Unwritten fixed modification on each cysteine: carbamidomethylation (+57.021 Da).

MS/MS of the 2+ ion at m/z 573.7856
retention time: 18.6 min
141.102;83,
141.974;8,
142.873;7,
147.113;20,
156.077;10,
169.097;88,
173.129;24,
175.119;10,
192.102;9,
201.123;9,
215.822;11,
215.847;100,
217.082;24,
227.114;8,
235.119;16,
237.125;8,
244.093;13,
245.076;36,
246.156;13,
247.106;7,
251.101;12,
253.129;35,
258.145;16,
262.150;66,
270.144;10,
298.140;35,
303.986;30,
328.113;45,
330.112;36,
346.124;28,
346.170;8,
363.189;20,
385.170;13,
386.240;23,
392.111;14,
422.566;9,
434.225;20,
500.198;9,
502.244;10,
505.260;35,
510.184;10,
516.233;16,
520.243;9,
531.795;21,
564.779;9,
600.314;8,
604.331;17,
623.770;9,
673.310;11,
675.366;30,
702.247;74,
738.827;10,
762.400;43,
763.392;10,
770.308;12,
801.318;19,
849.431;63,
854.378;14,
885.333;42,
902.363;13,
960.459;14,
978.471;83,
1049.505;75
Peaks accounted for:
147.113: y1
363.189: y3
434.225: y4
505.260: y5
604.331: y6
675.366: y7
762.400: y8
849.431: y9
978.471: y10
1049.505: y11
169.097: b2
298.140: b3
385.170: b4
258.145: y2-H2O
960.459: y10-H2O
141.102: a2
270.144: a3
564.779: parent-H2O++
217.082: int(ES)
Top hit: PAESSAVAASEK (prob. 0.99)
Formula: C47H79N13O20 | Monoisotopic mass: 1145.5564 Da | Precursor error: +0.2 ppm | Share of listed intensity explained: 44% | Backbone bonds with an ion: 10 of 11 | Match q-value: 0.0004 | Order taken from the database: S10-E11

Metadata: organism=Bos taurus. Sample details: material: testes parenchyma. The peptides result from digestion with trypsin. Peptides were fragmented with HCD and the spectra were recorded on Q Exactive.